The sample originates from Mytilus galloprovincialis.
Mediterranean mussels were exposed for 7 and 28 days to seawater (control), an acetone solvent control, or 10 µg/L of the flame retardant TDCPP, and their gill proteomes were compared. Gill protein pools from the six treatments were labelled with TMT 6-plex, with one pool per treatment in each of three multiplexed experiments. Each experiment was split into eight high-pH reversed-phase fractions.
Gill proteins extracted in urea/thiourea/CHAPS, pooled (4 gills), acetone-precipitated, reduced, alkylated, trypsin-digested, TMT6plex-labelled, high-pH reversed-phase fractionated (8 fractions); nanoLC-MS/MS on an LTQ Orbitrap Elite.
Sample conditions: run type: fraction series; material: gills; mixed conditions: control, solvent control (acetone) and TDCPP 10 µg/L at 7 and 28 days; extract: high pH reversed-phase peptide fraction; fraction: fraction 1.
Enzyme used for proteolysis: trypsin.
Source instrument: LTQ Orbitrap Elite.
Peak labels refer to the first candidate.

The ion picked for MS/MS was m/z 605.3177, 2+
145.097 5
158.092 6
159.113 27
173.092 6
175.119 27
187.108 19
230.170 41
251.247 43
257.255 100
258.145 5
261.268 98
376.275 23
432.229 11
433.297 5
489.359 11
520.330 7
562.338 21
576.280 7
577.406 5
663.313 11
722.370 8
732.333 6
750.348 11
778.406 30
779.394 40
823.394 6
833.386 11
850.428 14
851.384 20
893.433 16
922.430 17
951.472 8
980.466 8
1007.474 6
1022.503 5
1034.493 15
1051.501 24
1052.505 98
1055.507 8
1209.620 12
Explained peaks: 158.092: y1-NH3, 175.119: y1, 230.170: intact tag, 432.229: b2, 576.280: b4, 663.313: b5, 732.333: b6-H2O, 750.348: b6, 778.406: y8, 833.386: b7-H2O, 893.433: y9, 922.430: b8, 1209.620: parent
Top candidate: (tmt)-SDGSSSTAIR
Probability: 0.75
Precursor neutral mass: 1208.621 Da